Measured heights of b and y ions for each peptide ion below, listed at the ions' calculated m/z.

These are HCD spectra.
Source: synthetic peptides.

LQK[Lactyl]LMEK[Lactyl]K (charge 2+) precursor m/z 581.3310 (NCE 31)
147.113 999 y1
242.150 292 b2
304.160 201 y4^2
347.229 290 y2
408.220 89 b6^2
442.266 289 b3
476.271 272 y3
508.278 54 b7^2
524.789 228 y7^2
555.350 45 b4
607.312 333 y4
686.391 27 b5
720.396 323 y5
815.433 66 b6
920.512 564 y6
1015.549 27 b7
1048.571 87 y7

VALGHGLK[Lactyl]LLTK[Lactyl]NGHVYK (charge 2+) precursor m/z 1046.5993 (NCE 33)
147.113 304 y1
478.277 428 b5
535.299 782 b6
603.325 999 y5
648.383 668 b7
848.499 516 b8
961.583 428 b9

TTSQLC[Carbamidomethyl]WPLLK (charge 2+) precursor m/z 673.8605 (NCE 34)
147.113 999 y1
203.103 400 b2
260.197 342 y2
470.334 961 y4
656.413 558 y5
816.444 662 y6
929.528 592 y7
1057.586 157 y8
1144.618 513 y9

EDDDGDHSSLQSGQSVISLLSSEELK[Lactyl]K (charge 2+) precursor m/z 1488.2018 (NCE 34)
147.113 93 y1
245.077 107 b2
347.229 999 y2
460.313 304 y3
589.356 216 y4
784.238 200 b7
871.270 225 b8
892.462 612 y7
1005.546 283 y8
1071.386 241 b10
1199.445 158 b11
1205.662 267 y10

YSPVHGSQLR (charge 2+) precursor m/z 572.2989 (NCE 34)
175.119 118 y1
251.103 62 b2
288.203 12 y2
349.191 999 y6^2
398.725 140 y7^2
416.262 22 y3
447.224 19 b4
447.251 654 y8^2
490.767 263 y9^2
503.294 76 y4
560.315 651 y5
584.283 31 b5
697.374 828 y6
796.442 174 y7
893.495 400 y8
980.527 25 y9

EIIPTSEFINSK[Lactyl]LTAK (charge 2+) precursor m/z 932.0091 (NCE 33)
147.113 341 y1
218.150 120 y2
243.134 999 b2
319.198 309 y3
432.282 82 y4
719.430 115 y6
754.404 123 y13^2
833.473 260 y7
946.557 138 y8
1093.625 173 y9
1309.700 169 y11
1410.747 108 y12
1507.800 235 y13

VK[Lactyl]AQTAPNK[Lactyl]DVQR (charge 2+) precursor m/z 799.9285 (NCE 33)
175.119 54 y1
300.192 437 b2
303.178 43 y2
371.229 227 b3
402.246 134 y3
464.746 48 y7^2
499.287 29 b4
517.273 59 y4
541.796 6 b9^2
600.335 18 b5
650.336 4 y11^2
671.372 18 b6
717.389 26 y5
831.432 39 y6
928.485 999 y7
999.522 383 y8
1100.569 490 y9
1228.628 260 y10
1299.665 845 y11
1499.781 8 y12

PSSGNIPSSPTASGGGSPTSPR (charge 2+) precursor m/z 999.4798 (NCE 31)
175.119 297 y1
272.124 112 b3
272.172 32 y2
329.146 25 b4
359.204 130 y3
443.188 506 b5
556.273 754 b6
644.336 18 y6
653.325 69 b7
721.847 28 y16^2
740.357 21 b8
815.401 24 y9
973.470 22 y11
1171.570 614 y13
1258.602 11 y14
1345.634 22 y15
1442.687 999 y16

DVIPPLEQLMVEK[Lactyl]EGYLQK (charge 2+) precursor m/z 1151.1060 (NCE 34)
147.113 143 y1
215.103 435 b2
275.171 258 y2
328.187 74 b3
388.255 240 y3
551.319 69 y4
608.340 257 y5
737.383 177 y6
937.499 202 y7
987.516 999 y16^2
1066.542 228 y8
1165.610 164 y9
1296.650 215 y10
1409.734 138 y11
1876.973 88 y15
1974.025 77 y16

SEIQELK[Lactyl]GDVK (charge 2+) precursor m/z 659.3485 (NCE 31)
147.113 193 y1
217.082 999 b2
246.181 259 y2
330.166 148 b3
361.208 38 y3
366.219 21 y6^2
418.230 325 y4
458.225 40 b4
494.769 57 y8^2
551.311 24 y9^2
586.296 4 b10^2
587.267 65 b5
618.346 287 y5
700.351 9 b6
731.430 302 y6
860.472 488 y7
900.467 23 b7
988.531 389 y8
1101.615 145 y9

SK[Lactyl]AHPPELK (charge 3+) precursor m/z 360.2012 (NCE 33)
147.113 718 y1
260.197 542 y2
288.155 231 b2
292.176 136 y5^2
359.193 188 b3
389.239 84 y3
486.292 663 y4
496.251 181 b4
583.345 999 y5
593.304 58 b5
819.400 44 b7

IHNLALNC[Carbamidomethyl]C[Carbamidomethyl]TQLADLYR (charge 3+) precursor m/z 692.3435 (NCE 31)
175.119 378 y1
239.642 10 b4^2
251.150 428 b2
275.161 20 b5^2
319.169 41 y5^2
331.703 34 b6^2
338.182 156 y2
365.193 267 b3
388.724 139 b7^2
439.740 8 y7^2
451.266 464 y3
468.740 94 b8^2
478.277 184 b4
549.314 703 b5
566.293 459 y4
599.279 9 b10^2
637.330 999 y5
650.295 82 y10^2
662.398 374 b6
663.308 37 b11^2
750.414 770 y6
755.369 8 b13^2
776.441 319 b7
799.377 10 y13^2
869.424 4 b15^2
878.473 395 y7
936.472 134 b8
979.521 452 y8
1096.503 27 b9
1139.551 145 y9
1197.550 19 b10
1299.582 41 y10
1325.609 29 b11
1413.625 5 y11
1526.709 4 y12

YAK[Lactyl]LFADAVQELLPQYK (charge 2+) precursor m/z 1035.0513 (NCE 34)
147.113 27 y1
235.108 55 b2
310.176 201 y2
435.224 732 b3
438.235 40 y3
535.287 999 y4
548.308 62 b4
648.372 137 y5
654.827 5 b11^2
695.376 22 b5
761.456 44 y6
766.413 14 b6
881.440 12 b7
890.498 45 y7
952.477 14 b8
1018.557 54 y8
1051.546 10 b9
1117.625 36 y9
1179.604 6 b10
1188.662 46 y10
1303.689 62 y11
1308.647 8 b11
1374.726 65 y12
1521.795 77 y13
1634.879 25 y14

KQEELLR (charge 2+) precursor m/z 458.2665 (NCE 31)
175.119 884 y1
257.161 70 b2
288.203 96 y2
314.669 5 b5^2
386.203 61 b3
401.287 181 y3
515.246 24 b4
530.330 173 y4
628.330 27 b5
659.372 804 y5
741.414 28 b6
787.431 999 y6